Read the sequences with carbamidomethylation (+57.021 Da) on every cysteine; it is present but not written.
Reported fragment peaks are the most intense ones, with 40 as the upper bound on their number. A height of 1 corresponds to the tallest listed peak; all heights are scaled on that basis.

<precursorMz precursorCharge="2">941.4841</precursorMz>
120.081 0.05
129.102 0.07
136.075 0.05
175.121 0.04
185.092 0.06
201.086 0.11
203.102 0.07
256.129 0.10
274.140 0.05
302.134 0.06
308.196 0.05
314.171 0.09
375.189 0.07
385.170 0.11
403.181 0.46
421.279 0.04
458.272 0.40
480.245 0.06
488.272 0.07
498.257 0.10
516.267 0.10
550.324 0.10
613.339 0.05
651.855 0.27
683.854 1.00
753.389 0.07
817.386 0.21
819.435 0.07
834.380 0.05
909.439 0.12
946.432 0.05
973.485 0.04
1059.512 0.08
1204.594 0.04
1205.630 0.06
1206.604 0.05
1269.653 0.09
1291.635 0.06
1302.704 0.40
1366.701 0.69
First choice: TTAEIPPILEPM[Oxidation]DPVSR, probability 0.99
Mods: oxidation on M12
Cleavages seen: 10 of 16
Neutral mass: 1880.954 Da
Marked peaks:
175.121 y1
185.092 b2-H2O
201.086 internal-AE
203.102 b2
256.129 b3-H2O
274.140 b3
302.134 internal-TAE
308.196 internal-IPP
314.171 internal-AEI
375.189 a4
385.170 b4-H2O
403.181 b4
421.279 internal-IPPI
458.272 y4
488.272 a5
498.257 b5-H2O
516.267 b5
550.324 internal-PPILE
651.855 y12-CH4SO²⁺
683.854 y12²⁺
753.389 y7-CH4SO
817.386 y7
946.432 y8
1059.512 y9
1269.653 y11
1302.704 y12-CH4SO
1366.701 y12

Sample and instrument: The protease used was trypsin. Tandem mass spectra were obtained by HCD.